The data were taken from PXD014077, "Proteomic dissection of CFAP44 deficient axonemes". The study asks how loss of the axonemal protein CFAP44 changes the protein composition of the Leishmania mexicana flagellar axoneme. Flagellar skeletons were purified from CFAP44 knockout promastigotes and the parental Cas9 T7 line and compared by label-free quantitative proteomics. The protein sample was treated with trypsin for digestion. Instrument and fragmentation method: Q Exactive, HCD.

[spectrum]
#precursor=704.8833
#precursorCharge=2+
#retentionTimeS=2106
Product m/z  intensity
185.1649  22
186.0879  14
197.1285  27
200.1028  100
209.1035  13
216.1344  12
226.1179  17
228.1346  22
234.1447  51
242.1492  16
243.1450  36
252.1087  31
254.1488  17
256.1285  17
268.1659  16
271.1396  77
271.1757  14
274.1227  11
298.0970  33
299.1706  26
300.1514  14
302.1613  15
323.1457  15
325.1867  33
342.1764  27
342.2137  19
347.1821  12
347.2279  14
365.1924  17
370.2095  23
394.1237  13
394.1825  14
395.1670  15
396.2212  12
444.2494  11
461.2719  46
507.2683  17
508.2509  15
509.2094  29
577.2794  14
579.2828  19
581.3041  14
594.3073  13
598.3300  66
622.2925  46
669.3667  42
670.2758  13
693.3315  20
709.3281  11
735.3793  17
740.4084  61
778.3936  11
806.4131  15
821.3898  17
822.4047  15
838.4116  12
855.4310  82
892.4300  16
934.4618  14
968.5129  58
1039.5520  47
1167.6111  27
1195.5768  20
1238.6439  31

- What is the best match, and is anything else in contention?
  AVAGAALDAAHNLSK 0.99

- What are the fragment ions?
  AGA internal = 200.1028; y2-H2O = 216.1344; VAG internal = 228.1346; y2 = 234.1447; b3 = 242.1492; AGAA internal = 271.1396; a4 = 271.1757; b4 = 299.1706; AHN internal = 323.1457; a5 = 342.2137; y3 = 347.2279; HNL internal = 365.1924; b5 = 370.2095; AAHN internal = 394.1825; DAAH internal = 395.1670; y4-NH3 = 444.2494; y4 = 461.2719; y5-NH3 = 581.3041; y5 = 598.3300; y8-NH3 = 838.4116; y8 = 855.4310; y9 = 968.5129; y10 = 1039.5520; y12 = 1167.6111; y13 = 1238.6439

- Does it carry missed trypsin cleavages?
  It has none.